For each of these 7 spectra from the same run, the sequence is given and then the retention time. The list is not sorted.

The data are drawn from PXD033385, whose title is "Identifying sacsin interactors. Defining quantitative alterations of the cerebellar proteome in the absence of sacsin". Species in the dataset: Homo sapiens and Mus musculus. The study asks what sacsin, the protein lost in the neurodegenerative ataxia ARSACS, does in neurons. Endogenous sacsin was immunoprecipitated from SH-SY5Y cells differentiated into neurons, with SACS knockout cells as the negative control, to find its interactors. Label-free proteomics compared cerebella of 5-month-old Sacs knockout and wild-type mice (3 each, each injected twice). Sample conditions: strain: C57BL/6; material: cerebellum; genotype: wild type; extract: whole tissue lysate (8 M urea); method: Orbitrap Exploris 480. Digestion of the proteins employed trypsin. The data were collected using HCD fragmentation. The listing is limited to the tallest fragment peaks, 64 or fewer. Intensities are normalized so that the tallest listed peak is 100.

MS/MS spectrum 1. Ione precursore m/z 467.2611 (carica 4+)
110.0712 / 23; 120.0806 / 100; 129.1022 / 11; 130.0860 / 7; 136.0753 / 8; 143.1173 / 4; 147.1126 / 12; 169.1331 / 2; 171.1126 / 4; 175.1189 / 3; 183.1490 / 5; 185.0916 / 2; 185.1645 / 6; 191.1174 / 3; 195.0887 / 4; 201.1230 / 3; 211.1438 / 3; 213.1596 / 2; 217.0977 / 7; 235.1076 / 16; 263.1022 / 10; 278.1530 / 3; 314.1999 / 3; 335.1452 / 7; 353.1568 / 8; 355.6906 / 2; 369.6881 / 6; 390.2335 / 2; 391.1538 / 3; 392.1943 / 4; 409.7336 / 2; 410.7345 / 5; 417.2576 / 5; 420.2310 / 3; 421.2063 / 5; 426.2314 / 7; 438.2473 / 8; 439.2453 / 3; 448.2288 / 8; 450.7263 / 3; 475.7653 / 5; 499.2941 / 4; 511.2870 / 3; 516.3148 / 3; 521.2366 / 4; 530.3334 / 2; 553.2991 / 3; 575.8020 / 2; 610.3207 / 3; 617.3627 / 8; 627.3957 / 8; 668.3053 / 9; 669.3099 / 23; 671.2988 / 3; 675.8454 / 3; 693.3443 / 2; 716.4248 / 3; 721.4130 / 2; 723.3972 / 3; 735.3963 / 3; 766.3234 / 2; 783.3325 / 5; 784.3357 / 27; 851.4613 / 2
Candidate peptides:
1. KMQHNVLVAEVTQQLK	0.99
Fragment ions: 110.0712 = H immonium, 147.1126 = y1+, 129.1022 = y1-H2O+, 617.3627 = y5+, 426.2314 = b7++, 130.0860 = y1-NH3+, 369.6881 = b6++, 475.7653 = b8++, 499.2941 = y4-NH3+, 716.4248 = y6+, 516.3148 = y4+, 511.2870 = b9++, 851.4613 = b7+, 575.8020 = b10++
Elution time: 42.5 minutes

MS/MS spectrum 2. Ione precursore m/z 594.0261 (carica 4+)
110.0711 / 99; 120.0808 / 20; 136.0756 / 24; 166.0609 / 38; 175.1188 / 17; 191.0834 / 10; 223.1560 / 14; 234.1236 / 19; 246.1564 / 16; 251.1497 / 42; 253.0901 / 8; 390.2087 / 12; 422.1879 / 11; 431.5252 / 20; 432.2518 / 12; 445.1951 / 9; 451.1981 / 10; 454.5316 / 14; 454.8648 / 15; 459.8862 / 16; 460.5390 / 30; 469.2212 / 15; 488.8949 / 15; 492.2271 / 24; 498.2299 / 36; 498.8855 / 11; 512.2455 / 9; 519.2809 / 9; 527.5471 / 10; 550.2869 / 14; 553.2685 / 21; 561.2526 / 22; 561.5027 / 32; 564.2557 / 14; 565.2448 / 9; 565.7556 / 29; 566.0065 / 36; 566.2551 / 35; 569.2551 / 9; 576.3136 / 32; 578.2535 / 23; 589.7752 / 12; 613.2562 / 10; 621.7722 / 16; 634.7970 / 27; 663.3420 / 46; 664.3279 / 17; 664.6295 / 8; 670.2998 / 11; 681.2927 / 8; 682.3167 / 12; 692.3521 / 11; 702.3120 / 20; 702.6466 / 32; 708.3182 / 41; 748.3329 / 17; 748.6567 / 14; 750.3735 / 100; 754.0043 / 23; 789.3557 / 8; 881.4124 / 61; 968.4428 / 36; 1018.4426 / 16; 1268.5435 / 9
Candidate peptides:
1. IHDLREQMMNHSMSSGSGSLR	0.99
Fragment ions: 750.3735 = y8+, 110.0711 = H immonium, 881.4124 = y9+, 663.3420 = y7+, 251.1497 = b2+, 708.3182 = y19+++, 498.2299 = b12+++, 566.0065 = y20++++ isotope, 968.4428 = y10+, 566.2551 = y20++++ 2nd isotope, 576.3136 = y6+, 565.7556 = y20++++, 634.7970 = b10++, 754.0043 = y20+++, 175.1188 = y1+, 469.2212 = b11+++, 223.1560 = a2+, 432.2518 = y4+, 589.7752 = prec-NH3++++
Elution time: 31.1 minutes

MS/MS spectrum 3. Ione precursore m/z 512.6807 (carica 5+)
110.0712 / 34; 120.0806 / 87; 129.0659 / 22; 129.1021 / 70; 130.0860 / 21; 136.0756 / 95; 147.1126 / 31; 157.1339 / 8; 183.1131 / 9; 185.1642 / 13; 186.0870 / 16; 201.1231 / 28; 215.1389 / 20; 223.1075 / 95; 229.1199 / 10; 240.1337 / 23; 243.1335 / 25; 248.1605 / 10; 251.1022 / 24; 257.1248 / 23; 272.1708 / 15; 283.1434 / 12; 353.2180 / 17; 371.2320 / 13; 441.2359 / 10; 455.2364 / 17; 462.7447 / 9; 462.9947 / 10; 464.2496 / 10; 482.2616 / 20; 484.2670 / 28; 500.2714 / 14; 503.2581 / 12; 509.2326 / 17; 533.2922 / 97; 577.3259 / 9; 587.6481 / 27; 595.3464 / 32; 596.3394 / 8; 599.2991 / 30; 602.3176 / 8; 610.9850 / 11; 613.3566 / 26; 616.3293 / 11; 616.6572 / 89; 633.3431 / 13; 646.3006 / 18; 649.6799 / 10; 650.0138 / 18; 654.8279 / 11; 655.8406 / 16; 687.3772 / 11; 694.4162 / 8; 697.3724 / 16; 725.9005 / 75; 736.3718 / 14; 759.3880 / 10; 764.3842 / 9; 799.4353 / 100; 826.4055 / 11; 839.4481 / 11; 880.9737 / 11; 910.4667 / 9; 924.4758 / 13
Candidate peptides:
1. EKLELVSYFGKRPPGVLHC(+57.02)TTK	0.99
Fragment ions: 799.4353 = y14++, 533.2922 = y14+++, 223.1075 = int. SY-CO, 136.0756 = Y immonium, 616.6572 = y16+++, 120.0806 = F immonium, 725.9005 = b12++, 129.1021 = y1-H2O+, 110.0712 = H immonium, 595.3464 = b5-H2O+, 147.1126 = y1+, 484.2670 = b12+++, 587.6481 = y15+++, 613.3566 = b5+, 243.1335 = int. LE, 251.1022 = int. SY, 240.1337 = b2-H2O+, 130.0860 = y1-NH3+, 482.2616 = b4-H2O+, 215.1389 = int. LE-CO, 650.0138 = y17+++ isotope, 646.3006 = y5+, 353.2180 = b3-H2O+, 509.2326 = y4+, 500.2714 = b4+, 371.2320 = b3+, 924.4758 = y16++, 633.3431 = y11++, 880.9737 = y15++, 687.3772 = y18+++, 759.3880 = y6+, 649.6799 = y17+++, 248.1605 = y2+, 694.4162 = b6-H2O+
Elution time: 43.0 minutes

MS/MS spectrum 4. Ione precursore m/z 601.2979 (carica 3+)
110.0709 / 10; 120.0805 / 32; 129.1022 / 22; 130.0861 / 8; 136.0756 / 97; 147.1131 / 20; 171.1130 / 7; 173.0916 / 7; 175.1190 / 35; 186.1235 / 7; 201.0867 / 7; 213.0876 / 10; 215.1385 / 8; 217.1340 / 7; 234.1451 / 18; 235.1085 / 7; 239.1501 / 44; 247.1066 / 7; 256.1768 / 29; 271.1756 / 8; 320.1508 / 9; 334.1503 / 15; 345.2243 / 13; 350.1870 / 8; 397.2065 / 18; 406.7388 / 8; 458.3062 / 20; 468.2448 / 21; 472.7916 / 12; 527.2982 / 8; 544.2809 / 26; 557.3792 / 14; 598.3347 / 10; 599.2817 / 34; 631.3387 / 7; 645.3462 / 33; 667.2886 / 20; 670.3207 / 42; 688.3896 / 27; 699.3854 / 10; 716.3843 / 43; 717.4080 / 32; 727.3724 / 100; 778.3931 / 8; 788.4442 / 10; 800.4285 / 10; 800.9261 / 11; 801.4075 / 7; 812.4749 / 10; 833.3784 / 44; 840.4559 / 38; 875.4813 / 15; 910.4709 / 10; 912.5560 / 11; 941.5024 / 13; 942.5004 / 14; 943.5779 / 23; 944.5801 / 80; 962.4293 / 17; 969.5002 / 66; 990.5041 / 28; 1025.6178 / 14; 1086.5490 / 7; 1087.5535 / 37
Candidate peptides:
1. AELRGAEIEYAMAYSK	0.99
Fragment ions: 727.3724 = b7+, 136.0756 = Y immonium, 969.5002 = b9+, 833.3784 = y7+, 670.3207 = y6+, 840.4559 = b8+, 599.2817 = y5+, 129.1022 = y1-H2O+, 468.2448 = y4+, 147.1131 = y1+, 234.1451 = y2+, 397.2065 = y3+, 962.4293 = y8+, 942.5004 = a9+ isotope, 941.5024 = a9+, 598.3347 = b6+, 130.0861 = y1-NH3+, 527.2982 = b5+, 201.0867 = b2+, 173.0916 = a2+, 801.4075 = y14++, 235.1085 = int. YA
Probable co-eluting peptide: GRVFANAPDSAC(+57.02)VIGLR [z=3] - 175.1190 = y1+, 345.2243 = y3+, 458.3062 = y4+, 557.3792 = y5+, 645.3462 = b6+, 716.3843 = b7+, 717.4080 = y6+, 788.4442 = y7+, 875.4813 = y8+, 990.5041 = y9+, 1087.5535 = y10+
Elution time: 45.0 minutes

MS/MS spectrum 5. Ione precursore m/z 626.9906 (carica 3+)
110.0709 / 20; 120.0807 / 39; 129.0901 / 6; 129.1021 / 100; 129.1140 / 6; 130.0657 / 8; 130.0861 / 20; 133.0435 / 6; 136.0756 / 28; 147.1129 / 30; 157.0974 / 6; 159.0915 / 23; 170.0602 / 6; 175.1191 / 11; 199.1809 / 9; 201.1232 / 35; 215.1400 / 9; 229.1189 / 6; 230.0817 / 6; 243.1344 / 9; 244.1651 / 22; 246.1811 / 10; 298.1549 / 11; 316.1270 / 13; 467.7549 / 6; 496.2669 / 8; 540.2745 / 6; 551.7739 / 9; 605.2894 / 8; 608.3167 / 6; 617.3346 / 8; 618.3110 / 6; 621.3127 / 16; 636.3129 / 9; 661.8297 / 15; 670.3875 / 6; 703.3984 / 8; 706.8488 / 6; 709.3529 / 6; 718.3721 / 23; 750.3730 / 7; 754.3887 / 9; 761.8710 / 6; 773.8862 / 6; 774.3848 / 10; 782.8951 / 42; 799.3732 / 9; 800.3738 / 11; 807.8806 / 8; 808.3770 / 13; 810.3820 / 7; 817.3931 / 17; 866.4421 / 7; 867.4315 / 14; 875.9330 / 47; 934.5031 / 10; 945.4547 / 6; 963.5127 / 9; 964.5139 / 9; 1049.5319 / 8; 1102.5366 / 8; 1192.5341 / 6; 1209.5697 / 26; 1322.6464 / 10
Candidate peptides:
1. KWELIC(+57.02)DQERFQVK	0.99
Fragment ions: 129.1021 = y1-H2O+, 875.9330 = y13++, 782.8951 = y12++, 120.0807 = F immonium, 147.1129 = y1+, 1209.5697 = y9+, 718.3721 = y11++, 159.0915 = W immonium, 130.0861 = y1-NH3+, 817.3931 = b12++, 621.3127 = prec-NH3+++, 661.8297 = y10++, 867.4315 = y13-NH3++, 316.1270 = int. WE, 808.3770 = b12-H2O++, 298.1549 = b2-NH3+, 934.5031 = y7+, 774.3848 = y12-NH3++, 1322.6464 = y10+, 246.1811 = y2+, 243.1344 = int. EL, 215.1400 = int. EL-CO, 605.2894 = y9++, 1049.5319 = y8+, 467.7549 = y7++, 670.3875 = b5+, 133.0435 = C(cam) immonium, 773.8862 = y12-H2O++, 129.1140 = R immonium, 1192.5341 = y9-NH3+, 540.2745 = b4-NH3+, 945.4547 = b7+
Elution time: 44.0 minutes

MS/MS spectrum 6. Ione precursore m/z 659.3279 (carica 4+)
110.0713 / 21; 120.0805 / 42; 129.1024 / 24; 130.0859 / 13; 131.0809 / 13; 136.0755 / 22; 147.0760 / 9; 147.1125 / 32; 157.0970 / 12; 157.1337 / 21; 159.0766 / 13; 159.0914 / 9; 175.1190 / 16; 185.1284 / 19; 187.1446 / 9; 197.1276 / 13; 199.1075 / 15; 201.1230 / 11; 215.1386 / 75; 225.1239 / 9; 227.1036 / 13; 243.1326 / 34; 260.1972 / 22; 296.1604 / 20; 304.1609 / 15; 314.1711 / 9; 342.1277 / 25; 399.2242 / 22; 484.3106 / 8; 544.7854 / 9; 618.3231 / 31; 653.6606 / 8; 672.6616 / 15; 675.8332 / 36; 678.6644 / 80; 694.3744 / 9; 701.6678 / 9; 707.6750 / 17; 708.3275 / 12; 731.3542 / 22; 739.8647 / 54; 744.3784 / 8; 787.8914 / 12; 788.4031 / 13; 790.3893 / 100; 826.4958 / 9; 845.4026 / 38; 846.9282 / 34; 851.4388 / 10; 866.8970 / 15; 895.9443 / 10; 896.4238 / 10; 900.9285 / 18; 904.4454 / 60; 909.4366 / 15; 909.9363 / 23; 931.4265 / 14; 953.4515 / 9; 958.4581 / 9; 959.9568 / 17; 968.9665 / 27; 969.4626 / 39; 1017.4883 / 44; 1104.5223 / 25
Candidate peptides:
1. ELALSSPEDLTQDFEELKREER	0.99
Fragment ions: 790.3893 = y12++, 678.6644 = y16+++, 215.1386 = a2+, 904.4454 = y14++, 739.8647 = y11++, 1017.4883 = y16++, 120.0805 = F immonium, 969.4626 = y15++ isotope, 675.8332 = y10++, 846.9282 = y13++, 243.1326 = b2+, 618.3231 = y9++, 968.9665 = y15++, 342.1277 = int. PED, 1104.5223 = y18++, 731.3542 = y11-NH3++, 157.1337 = int. LA-CO, 296.1604 = b3-H2O+, 185.1284 = int. LA, 959.9568 = y15-H2O++, 707.6750 = y17+++, 175.1190 = y1+, 199.1075 = int. PE-CO, 304.1609 = y2+, 227.1036 = int. PE, 201.1230 = int. LS, 544.7854 = y8++, 225.1239 = b2-H2O+, 314.1711 = b3+
Elution time: 66.4 minutes

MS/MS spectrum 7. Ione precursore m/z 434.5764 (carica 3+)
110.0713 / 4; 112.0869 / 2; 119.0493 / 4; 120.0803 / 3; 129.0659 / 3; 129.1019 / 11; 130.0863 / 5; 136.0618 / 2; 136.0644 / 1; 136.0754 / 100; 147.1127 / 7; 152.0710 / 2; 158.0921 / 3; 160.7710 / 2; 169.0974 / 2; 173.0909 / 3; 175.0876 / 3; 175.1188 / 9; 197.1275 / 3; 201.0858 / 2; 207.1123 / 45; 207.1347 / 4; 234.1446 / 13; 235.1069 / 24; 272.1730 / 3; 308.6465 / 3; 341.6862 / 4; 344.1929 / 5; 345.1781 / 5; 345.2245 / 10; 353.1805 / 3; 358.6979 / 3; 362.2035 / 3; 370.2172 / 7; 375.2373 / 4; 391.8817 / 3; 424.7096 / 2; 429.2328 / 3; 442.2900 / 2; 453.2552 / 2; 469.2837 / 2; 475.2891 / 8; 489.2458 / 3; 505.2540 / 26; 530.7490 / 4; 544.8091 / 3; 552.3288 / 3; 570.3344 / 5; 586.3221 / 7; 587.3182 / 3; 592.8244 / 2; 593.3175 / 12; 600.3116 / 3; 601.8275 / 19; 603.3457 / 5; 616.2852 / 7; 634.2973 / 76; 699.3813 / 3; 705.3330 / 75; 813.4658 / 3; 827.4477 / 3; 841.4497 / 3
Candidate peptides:
1. VNRVTEQLQSK	0.99
Fragment ions: 601.8275 = y10++, 234.1446 = y2+, 593.3175 = y10-NH3++, 129.1019 = y1-H2O+, 475.2891 = y4+, 147.1127 = y1+, 586.3221 = y5-NH3+, 370.2172 = b3+, 570.3344 = b5+, 345.1781 = y3-NH3+, 130.0863 = y1-NH3+, 344.1929 = y3-H2O+, 603.3457 = y5+, 341.6862 = b6-NH3++, 544.8091 = y9++, 827.4477 = b7+, 173.0909 = y3-NH3++, 699.3813 = b6+, 552.3288 = b5-H2O+, 362.2035 = y3+, 592.8244 = y10-H2O++, 469.2837 = b4+, 112.0869 = R-NH3 immonium
Elution time: 17.8 minutes